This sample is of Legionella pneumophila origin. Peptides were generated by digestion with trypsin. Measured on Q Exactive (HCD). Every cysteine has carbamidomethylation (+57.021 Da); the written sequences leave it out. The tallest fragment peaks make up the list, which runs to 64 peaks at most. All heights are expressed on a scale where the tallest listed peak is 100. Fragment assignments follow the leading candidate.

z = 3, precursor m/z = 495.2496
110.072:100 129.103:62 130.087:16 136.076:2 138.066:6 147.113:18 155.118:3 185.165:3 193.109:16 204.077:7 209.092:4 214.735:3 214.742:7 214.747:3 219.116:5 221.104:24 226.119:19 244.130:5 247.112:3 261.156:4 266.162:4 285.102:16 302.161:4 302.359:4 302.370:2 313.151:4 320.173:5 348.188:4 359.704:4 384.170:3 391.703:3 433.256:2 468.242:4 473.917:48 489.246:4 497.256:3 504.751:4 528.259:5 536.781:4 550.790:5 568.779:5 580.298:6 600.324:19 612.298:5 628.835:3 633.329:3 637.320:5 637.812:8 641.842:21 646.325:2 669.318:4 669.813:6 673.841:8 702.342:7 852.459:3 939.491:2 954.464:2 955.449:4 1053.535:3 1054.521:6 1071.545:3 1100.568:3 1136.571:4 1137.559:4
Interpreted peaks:
147.113  y1
261.156  y2
348.188  y3
702.342  y6
1100.568  y9
550.790  y9 2+
600.324  y10 2+
673.841  y11 2+
285.102  b2
384.170  b3
497.256  b4
391.703  b6 2+
504.751  b8 2+
568.779  b9 2+
612.298  b10 2+
669.318  b11 2+
129.103  y1-H2O
130.087  y1-NH3
244.130  y2-NH3
641.842  y11-CH4SO 2+
221.104  b2-CH4SO
320.173  b3-CH4SO
433.256  b4-CH4SO
473.917  parent-CH4SO 3+
489.246  parent-H2O 3+
219.116  internal-M[Oxidation]V-CO
247.112  internal-M[Oxidation]V
110.072  H immonium
669.813  b11 2+ iso1
What it could be:
1. HM[Oxidation]VIERPEQSNK - confident
Mods: oxidation on M2
Explained intensity: 71%
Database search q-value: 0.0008